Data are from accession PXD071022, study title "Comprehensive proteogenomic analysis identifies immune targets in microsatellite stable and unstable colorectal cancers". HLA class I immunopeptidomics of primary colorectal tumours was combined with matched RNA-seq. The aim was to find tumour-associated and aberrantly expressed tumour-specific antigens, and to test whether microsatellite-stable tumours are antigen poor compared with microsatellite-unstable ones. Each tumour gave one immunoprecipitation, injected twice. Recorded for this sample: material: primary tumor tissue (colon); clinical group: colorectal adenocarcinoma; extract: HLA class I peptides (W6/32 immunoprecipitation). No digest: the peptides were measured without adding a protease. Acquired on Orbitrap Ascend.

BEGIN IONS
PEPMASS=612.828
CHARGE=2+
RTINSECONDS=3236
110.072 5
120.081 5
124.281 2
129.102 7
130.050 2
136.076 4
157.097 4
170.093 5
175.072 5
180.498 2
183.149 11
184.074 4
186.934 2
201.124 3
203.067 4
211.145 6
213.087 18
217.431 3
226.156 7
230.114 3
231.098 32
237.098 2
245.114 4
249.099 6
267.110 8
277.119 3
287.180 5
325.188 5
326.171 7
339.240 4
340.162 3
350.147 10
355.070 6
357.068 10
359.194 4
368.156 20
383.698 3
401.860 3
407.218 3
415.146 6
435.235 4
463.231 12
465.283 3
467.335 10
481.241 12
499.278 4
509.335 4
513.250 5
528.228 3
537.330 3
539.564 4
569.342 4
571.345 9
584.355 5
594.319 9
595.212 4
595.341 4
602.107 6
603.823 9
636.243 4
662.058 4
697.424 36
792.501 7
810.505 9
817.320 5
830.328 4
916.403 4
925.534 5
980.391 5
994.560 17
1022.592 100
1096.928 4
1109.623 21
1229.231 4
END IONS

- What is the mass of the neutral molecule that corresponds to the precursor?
  M = (m/z − 1.00728) × 2 = 1223.641 Da.

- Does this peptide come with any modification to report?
  No, none.

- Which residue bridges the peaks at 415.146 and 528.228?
  The residue matching the gap of 113.082 is leucine or isoleucine (L/I), residue mass 113.084.

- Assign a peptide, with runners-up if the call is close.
  DSPDLPKLKPD
Confidence: almost certain
Next best: nothing close

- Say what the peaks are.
  - a(2), 175.072
- internal LP-CO, 183.149
- b(2), 203.067
- internal LP, 211.145
- y(2)-H2O, 213.087
- internal PK, 226.156
- y(2), 231.098
- internal PDL, 326.171
- internal LPK, 339.240
- y(3), 359.194
- b(4), 415.146
- internal PKLK, 467.335
- b(5), 528.228
- precursor-H2O^2+, 603.823
- y(6), 697.424
- y(7)-H2O, 792.501
- y(7), 810.505
- y(8), 925.534
- b(9), 994.560
- y(9), 1022.592
- y(10), 1109.623